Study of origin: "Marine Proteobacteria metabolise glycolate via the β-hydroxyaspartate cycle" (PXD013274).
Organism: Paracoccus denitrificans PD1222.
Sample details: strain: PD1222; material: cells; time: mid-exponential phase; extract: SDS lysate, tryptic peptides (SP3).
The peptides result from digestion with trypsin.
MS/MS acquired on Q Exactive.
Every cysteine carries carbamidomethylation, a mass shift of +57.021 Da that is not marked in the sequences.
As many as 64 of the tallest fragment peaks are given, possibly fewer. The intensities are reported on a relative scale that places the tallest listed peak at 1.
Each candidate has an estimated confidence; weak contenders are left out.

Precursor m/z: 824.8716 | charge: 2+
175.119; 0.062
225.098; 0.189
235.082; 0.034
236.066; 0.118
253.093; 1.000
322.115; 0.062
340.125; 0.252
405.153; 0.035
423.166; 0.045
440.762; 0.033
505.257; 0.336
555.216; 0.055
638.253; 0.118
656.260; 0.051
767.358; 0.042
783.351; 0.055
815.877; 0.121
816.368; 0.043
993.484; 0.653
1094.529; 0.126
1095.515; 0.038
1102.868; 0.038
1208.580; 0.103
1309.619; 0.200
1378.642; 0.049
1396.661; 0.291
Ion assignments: {"175.119": "y1", "505.257": "y4", "783.351": "y6", "993.484": "y8", "1094.529": "y9", "1208.580": "y10", "1309.619": "y11", "1396.661": "y12", "767.358": "y13(2+)", "253.093": "b2", "340.125": "b3", "555.216": "b5", "656.260": "b6", "1378.642": "y12-H2O", "235.082": "b2-H2O", "322.115": "b3-H2O", "423.166": "b4-H2O", "638.253": "b6-H2O", "225.098": "a2", "815.877": "prec-H2O(2+)", "816.368": "prec-NH3(2+)"}
Candidate: DHSTNTPIYDGICR
Reliability: 99%
Modifications: only the fixed ones
Monoisotopic mass: 1647.7311 Da
Mass error: -1.5 ppm
Matched intensity: 94%
Cleavages seen: 9 of 13
Protein match: Lysine--tRNA ligase (lysS, A1B1N2)
Position in protein: 255-268
Organism: Paracoccus denitrificans